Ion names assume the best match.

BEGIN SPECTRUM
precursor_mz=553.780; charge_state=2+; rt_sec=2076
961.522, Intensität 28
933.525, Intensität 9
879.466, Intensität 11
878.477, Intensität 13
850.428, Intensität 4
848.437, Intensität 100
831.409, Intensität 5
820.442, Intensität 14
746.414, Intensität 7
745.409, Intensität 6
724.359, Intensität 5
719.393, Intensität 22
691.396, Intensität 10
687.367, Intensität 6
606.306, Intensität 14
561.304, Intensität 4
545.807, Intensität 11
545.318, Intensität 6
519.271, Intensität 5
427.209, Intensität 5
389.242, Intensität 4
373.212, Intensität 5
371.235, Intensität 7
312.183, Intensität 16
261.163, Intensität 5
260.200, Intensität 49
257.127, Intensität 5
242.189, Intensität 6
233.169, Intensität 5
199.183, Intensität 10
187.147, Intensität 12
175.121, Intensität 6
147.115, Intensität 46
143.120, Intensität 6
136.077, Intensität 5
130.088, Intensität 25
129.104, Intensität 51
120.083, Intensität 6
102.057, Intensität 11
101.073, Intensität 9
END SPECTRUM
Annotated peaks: 175.12 y1 +R, 312.18 y2 +H, 427.21 y3 +N(+0.98), 687.37 y5 +FI, 850.43 y6 +Y, 257.13 b3 +AGQ, 101.07 a2, 120.08 Imm-F, 136.08 Imm-Y
Interpretation: AGQYFIN(+0.98)HR [fair]

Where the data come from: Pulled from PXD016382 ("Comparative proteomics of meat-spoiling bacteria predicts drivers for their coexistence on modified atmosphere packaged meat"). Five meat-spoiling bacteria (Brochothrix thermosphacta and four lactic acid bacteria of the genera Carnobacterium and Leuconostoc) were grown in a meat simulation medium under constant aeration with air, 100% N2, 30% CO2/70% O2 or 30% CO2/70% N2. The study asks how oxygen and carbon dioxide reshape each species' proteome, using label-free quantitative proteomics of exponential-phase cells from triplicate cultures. The sample: material: bacterial cells; medium: meat simulation medium; time: exponential growth phase. Proteins were proteolysed with trypsin. The spectra come from Q Exactive HF-X, and fragmentation was by HCD.